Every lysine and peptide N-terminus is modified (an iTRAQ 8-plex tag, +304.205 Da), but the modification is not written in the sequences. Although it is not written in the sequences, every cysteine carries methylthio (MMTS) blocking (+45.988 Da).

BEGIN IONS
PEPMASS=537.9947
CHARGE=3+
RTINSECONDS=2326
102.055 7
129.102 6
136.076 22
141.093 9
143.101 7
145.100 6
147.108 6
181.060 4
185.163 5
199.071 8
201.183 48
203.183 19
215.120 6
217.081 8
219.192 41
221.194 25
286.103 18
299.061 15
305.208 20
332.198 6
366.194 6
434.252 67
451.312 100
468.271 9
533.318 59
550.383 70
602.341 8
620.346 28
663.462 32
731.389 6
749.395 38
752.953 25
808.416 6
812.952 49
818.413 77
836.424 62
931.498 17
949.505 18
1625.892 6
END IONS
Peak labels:
y1	451.312
y2	550.383
y3	663.462
b1	434.252
b2	533.318
b3	620.346
b4	749.395
b5	836.424
b6	949.505
b3-H2O	602.341
b4-H2O	731.389
b5-H2O	818.413
b6-H2O	931.498
SE-H2O internal	199.071
SE internal	217.081
Imm-E	102.055
intact tag	305.208
ID: EVSESIIVK
Confidence in the match: secure, 99%
Mods: only the fixed ones; Formula: C58[13C]14H126N16[15N]2O22; Error: -5.1 ppm; Share of listed intensity explained: 65%; Cleavages seen: 8 of 8; Protein match: Chymotrypsinogen B (Ctrb1, A0A0V1DVQ0); Protein positions: 334-342

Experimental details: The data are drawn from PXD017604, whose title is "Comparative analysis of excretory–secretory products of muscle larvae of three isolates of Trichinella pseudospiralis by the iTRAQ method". Organism(s): Trichinella pseudospiralis. Experimental condition: material: excretory-secretory products of muscle larvae; time: muscle larva stage; isolates mixed: USA, Australia, Russia (2 channels each). The peptides come from proteins digested with trypsin. MS instrument: Q Exactive.